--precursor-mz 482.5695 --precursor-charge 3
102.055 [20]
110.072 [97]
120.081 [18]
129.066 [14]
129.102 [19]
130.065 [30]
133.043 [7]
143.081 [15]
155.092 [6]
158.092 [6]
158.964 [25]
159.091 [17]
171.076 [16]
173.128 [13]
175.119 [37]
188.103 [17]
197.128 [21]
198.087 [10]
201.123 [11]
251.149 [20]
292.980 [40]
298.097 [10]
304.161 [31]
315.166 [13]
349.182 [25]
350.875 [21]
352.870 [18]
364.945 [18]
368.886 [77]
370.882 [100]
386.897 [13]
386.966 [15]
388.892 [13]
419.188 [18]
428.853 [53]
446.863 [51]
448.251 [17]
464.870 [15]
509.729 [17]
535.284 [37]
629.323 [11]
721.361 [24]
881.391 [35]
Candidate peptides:
#1 NTVLHC[+57.0215]WSVSSR (confidence 0.99)
Mass error: -1.0 ppm
Backbone bonds with an ion: 8 of 11
Species: Rattus norvegicus
Ion assignments: y1 = 175.119 | y3 = 349.182 | y4 = 448.251 | y5 = 535.284 | y6 = 721.361 | y7 = 881.391 | y8++ = 509.729 | b3 = 315.166 | y1-NH3 = 158.092 | b2-H2O = 198.087 | a2 = 188.103 | imm(H) = 110.072 | imm(C(cam)) = 133.043 | imm(W) = 159.091

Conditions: Sample source (organism): Rattus norvegicus. Recorded for this sample: method: nanoLC-MS/MS, data-dependent acquisition, label-free. Protein cleavage by trypsin.